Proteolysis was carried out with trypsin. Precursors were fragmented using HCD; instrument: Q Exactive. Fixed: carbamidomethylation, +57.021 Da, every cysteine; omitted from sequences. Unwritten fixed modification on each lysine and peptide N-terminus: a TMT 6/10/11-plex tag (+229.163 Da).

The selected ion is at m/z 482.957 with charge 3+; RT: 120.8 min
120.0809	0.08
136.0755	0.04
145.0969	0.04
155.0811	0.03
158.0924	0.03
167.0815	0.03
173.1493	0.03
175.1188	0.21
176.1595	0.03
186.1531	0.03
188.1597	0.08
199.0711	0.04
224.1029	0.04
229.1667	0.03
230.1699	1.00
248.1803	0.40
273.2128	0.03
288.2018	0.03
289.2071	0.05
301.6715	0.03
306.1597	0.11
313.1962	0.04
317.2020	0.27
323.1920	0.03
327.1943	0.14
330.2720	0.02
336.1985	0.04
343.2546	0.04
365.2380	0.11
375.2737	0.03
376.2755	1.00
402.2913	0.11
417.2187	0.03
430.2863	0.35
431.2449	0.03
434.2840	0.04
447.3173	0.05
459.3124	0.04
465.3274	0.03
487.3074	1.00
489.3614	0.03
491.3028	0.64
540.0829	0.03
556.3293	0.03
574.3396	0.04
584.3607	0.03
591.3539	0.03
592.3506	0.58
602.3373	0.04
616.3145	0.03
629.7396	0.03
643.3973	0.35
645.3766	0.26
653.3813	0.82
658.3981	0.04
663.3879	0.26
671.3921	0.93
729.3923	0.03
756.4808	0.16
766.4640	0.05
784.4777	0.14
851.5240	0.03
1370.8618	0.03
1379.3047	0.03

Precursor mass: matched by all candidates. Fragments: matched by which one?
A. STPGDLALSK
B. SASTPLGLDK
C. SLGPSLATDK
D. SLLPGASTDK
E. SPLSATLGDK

Answer: C (SLGPSLATDK). In terms of matched b and y ions, the counts are 2 for A, 3 for B, 10 for C, 5 for D and 3 for E.

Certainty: 0.99
Annotation: {"intact tag": 230.1699, "y1": 376.2755, "b3": 487.3074, "b5": 671.3921, "b5-H2O": 653.3813, "y2": 491.3028, "y3": 592.3506, "a5": 643.3973, "b2": 430.2863, "b1": 317.2020, "y4": 663.3879, "y4-H2O": 645.3766, "a6": 756.4808, "b6": 784.4777, "a2": 402.2913, "b6-H2O": 766.4640, "a1": 289.2071, "a3": 459.3124, "y3-H2O": 574.3396, "y4-H2O^2": 323.1920, "internal GP": 155.0811, "b4": 584.3607}